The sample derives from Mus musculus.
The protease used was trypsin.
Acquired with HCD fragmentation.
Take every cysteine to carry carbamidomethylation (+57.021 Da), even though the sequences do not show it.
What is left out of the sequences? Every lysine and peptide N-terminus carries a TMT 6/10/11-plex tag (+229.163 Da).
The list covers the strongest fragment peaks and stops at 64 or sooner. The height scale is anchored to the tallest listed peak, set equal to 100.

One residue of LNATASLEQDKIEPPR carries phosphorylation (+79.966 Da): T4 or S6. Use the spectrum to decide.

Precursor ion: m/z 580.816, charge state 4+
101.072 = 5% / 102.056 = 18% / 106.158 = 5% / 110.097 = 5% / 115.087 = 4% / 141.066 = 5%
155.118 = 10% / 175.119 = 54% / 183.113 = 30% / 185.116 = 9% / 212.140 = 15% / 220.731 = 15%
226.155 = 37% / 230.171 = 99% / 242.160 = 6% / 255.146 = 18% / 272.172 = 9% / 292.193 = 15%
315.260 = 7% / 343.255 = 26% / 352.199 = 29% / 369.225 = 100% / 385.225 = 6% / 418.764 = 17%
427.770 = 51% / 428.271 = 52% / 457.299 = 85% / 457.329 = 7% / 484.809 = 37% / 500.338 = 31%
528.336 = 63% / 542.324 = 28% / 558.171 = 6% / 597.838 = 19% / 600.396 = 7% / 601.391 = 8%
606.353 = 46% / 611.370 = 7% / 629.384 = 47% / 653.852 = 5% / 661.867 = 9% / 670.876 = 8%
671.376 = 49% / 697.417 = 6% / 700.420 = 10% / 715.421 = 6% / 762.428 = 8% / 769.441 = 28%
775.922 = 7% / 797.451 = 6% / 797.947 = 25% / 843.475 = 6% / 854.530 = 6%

Placement on S6 fits b4 at 629.384 and b5 at 700.420; placement on T4 does not. The position is S6, as in LNATAS[Phospho]LEQDKIEPPR.

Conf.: 0.98
Explained peaks:
369.225 → y3
230.171 → whole tag
457.299 → b2
528.336 → b3
175.119 → y1
629.384 → b4
606.353 → y8^2
484.809 → y6^2
500.338 → a3
352.199 → y3-NH3
542.324 → y7^2
769.441 → b6-H3PO4
343.255 → b1
597.838 → y8-NH3^2
102.056 → imm E
255.146 → y2-NH3
700.420 → b5
272.172 → y2
185.116 → y3^2
661.867 → y9-H2O^2
670.876 → y9^2
601.391 → a4
315.260 → a1
611.370 → b4-H2O
600.396 → internal-KIE
797.451 → y12-H3PO4^2
715.421 → internal-DKIE
101.072 → imm Q